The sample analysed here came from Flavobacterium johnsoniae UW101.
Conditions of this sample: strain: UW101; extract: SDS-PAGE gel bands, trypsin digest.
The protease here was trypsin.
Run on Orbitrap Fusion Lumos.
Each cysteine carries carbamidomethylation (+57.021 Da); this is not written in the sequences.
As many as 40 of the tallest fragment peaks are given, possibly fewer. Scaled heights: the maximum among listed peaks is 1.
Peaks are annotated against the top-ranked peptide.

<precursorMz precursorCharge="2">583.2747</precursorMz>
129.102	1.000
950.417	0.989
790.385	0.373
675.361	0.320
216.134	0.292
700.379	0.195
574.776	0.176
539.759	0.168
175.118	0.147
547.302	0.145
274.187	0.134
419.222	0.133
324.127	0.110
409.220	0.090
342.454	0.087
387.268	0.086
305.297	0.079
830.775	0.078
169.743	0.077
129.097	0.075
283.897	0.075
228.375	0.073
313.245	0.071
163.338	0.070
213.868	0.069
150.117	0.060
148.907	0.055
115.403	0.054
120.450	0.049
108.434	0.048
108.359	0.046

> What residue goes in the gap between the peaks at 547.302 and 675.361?
gap=128.059; residue=glutamine (Q); residue mass=128.059

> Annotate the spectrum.
y1: 175.12
y2: 274.19
y3: 387.27
y4: 547.30
y5: 675.36
y6: 790.39
y7: 950.42
y8²⁺: 539.76
b2: 216.13

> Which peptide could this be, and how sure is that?
SKCDQCIVR - 0.99

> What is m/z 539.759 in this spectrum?
Identity of m/z 539.759: y8²⁺ - the last 8 residues (KCDQCIVR), charge 2+.